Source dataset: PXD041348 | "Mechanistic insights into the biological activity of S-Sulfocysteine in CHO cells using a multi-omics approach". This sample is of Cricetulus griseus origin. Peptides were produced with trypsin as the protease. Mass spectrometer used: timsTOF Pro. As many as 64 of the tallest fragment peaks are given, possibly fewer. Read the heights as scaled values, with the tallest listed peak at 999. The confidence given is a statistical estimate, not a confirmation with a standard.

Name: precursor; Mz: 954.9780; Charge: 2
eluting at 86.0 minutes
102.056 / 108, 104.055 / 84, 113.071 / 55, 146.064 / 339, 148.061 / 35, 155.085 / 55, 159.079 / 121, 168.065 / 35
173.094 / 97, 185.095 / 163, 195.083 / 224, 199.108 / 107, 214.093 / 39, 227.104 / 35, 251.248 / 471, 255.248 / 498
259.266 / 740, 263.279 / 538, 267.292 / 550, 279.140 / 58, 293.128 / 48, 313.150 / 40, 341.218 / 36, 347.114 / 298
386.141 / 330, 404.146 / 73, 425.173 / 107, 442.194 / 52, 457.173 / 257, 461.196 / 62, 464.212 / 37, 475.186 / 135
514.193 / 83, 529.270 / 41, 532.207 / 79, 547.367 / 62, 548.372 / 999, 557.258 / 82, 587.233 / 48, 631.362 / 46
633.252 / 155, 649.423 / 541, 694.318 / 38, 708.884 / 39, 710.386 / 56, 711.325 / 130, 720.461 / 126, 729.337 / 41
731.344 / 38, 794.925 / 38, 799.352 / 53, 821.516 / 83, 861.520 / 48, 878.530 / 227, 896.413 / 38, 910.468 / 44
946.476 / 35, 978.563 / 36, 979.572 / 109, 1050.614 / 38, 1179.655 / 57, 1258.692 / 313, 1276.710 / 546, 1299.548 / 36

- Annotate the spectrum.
  y(2) +PK[TMTpro] 548.372
y(3) +T 649.423
y(4) +A 720.461
y(5) +T 821.516
y(6) +G 878.530
y(7) +T 979.572
y(8) +A 1050.614
y(9) +E 1179.655
y(10) +P 1276.710
b(3) +[Acetyl]-MET 404.146
b(4) +A 475.186
b(5) +G 532.207
b(6) +T 633.252
y(10)-18 1258.692
y(12)-18^2 708.884
y(14)-18^2 794.925
b(3)-18 386.141
b(4)-18 457.173
b(5)-18 514.193
a(1) 146.064
prec-17^2 946.476
int(TA) 173.094
int(TP) 199.108
int(PE) 227.104
int(PEATGT) 557.258
Imm-E 102.056
Imm-M 104.055

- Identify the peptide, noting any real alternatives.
  - [Acetyl]-METAGTPEATGTATPK[TMTpro] (0.99)

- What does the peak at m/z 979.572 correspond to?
  The ion observed at m/z 979.572 is y(7). It represents the last 7 residues (TGTATPK), charge 1+.